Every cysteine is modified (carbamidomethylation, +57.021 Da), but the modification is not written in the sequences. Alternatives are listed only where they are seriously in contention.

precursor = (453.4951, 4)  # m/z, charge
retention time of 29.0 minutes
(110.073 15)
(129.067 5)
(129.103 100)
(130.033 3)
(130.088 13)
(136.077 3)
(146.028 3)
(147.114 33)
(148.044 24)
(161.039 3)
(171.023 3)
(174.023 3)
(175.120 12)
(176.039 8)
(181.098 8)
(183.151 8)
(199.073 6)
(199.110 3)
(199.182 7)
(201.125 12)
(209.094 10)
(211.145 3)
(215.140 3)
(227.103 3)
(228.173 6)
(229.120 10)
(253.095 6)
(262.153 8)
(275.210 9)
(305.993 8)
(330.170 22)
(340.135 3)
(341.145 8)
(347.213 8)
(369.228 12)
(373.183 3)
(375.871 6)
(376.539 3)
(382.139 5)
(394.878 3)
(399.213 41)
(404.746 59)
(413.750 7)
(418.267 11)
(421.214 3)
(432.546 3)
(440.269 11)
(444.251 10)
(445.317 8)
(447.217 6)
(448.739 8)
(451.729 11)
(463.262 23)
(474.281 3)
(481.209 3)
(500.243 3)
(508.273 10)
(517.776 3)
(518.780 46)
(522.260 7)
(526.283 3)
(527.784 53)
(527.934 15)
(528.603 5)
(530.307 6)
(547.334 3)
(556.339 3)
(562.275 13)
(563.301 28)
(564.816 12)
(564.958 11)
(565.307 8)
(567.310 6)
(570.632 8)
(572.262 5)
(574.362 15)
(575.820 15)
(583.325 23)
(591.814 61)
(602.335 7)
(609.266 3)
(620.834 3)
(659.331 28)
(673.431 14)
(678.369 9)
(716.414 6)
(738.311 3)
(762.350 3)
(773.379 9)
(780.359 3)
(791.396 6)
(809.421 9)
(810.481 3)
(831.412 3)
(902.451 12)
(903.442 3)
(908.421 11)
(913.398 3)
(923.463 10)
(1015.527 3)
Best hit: [Carbamyl]-ALLKCGAEDHVEAVKK
Posterior probability: 99%
Calculated mass: 1809.9407 Da
Error: +5.8 ppm
Explained intensity: 39%
Bond coverage: 9 of 15
From protein: Alanyl-tRNA editing protein Aarsd1 (AARSD1, Q9BTE6)
Position in protein: 262-277
Organism: Homo sapiens
Neutral mass: 1809.951 Da
Fragment annotation: 147.114 y1, 275.210 y2, 445.317 y4, 574.362 y5, 673.431 y6, 463.262 y8^2, 527.784 y9^2, 563.301 y10^2, 375.871 y10^3, 591.814 y11^2, 394.878 y11^3, 129.103 y1-18, 130.088 y1-17, 518.780 y9-18^2, 382.139 EDH internal, 481.209 EDHV internal, 110.073 H immonium

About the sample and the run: Derived from Homo sapiens. Fragmentation was carried out by HCD.